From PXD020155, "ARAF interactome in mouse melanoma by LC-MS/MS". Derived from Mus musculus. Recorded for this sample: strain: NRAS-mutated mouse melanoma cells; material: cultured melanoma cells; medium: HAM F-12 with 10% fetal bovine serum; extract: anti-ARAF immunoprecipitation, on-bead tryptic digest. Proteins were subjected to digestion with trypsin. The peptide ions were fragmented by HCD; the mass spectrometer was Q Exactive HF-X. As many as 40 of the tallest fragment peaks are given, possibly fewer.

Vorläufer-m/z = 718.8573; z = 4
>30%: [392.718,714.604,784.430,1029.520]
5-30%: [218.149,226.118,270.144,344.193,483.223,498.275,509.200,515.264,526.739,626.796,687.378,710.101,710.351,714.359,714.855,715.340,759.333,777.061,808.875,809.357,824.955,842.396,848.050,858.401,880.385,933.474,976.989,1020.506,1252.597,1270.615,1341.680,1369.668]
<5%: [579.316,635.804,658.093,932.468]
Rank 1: EDGN(-17.03)KPGKEDGNGVHVVKPGDTVNDIAK, 30%; EDGNKPGKEDGN(-17.03)GVHVVKPGDTVNDIAK, 5%; another sequence or form, 65%
Too few site-determining ions to place the modification firmly.
Observed mass: 2871.400 Da
Peak assignments (top candidate): 218.15: y2; 498.28: y14+++; 509.20: b5-H2O; 515.26: y10++; 579.32: y11++; 714.36: precursor-H2O++++; 714.60: precursor-NH3++++; 714.86: precursor-NH3++++ M+1; 759.33: b15++; 808.88: b16++; 824.96: y16++; 858.40: b17++; 932.47: y9; 1029.52: y10